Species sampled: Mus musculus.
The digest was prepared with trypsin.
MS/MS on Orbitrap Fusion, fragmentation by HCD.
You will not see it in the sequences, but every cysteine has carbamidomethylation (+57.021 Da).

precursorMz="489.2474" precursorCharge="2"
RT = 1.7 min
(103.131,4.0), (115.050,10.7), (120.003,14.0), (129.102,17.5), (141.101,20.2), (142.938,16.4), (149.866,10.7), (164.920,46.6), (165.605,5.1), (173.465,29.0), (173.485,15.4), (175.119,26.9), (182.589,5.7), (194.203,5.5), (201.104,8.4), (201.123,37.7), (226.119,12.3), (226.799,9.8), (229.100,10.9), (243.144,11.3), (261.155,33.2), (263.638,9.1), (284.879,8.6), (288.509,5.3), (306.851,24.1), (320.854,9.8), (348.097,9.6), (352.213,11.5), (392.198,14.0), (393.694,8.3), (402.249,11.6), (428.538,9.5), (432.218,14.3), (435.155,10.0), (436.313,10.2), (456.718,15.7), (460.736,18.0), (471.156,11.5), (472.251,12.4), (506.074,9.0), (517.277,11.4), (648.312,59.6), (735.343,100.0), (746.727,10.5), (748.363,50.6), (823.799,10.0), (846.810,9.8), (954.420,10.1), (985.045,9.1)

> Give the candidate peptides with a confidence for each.
K(gg)SMDQVR
Chance of being right: 98%

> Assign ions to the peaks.
y1+ at 175.119 | y3+ at 402.249 | y4+ at 517.277 | y5+ at 648.312 | y6+ at 735.343